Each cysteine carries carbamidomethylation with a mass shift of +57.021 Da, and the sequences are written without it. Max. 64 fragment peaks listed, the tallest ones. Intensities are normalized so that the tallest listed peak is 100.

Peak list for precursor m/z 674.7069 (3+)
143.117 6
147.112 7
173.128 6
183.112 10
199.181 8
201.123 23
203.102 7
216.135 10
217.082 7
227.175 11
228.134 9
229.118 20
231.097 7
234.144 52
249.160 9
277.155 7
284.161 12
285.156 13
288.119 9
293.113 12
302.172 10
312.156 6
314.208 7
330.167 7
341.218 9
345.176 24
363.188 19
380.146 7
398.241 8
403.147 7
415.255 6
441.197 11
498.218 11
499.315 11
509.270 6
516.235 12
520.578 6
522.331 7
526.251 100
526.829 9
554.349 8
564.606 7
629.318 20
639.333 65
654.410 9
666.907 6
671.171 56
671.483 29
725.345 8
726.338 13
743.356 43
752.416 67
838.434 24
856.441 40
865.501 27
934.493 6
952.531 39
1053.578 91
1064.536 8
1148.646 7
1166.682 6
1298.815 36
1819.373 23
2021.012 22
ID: LDTEGINLLTSLLLYESK (0.99)
Mods: none
Calculated mass: 2021.0932 Da
Error: +2.8 ppm
Share of listed intensity explained: 76%
Source protein: Cyclin-dependent kinase 18 (Cdk18, O35832)
Protein positions: 371-388
Protein's organism: Rattus norvegicus
Measured neutral mass: 2021.099 Da
Stretches of unproven order: L1-D2, E4-G5
Peak identities: y1 147.112 | internal LL-CO 199.181 | a2 201.123 | internal TE-CO 203.102 | y2-H2O 216.135 | internal DT 217.082 | internal LL 227.175 | internal IN 228.134 | b2 229.118 | internal TE 231.097 | y2 234.144 | internal LY-CO 249.160 | internal LY 277.155 | internal GIN 285.156 | internal TEG 288.119 | internal YE 293.113 | a3 302.172 | b3-H2O 312.156 | internal SLL 314.208 | b3 330.167 | internal INL 341.218 | y3-H2O 345.176 | y3 363.188 | internal YES 380.146 | internal GINL 398.241 | internal DTEG 403.147 | internal LLTS 415.255 | b4-H2O 441.197 | b5-H2O 498.218 | b5 516.235 | y4 526.251 | b6 629.318 | y5 639.333 | b7-H2O 725.345 | b7-NH3 726.338 | b7 743.356 | y6 752.416 | b8-H2O 838.434 | b8 856.441 | y7 865.501 | y8 952.531 | y9 1053.578 | y10-H2O 1148.646 | y10 1166.682

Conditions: Taxonomy: Rattus norvegicus. enzyme=trypsin. The instrument was Q Exactive.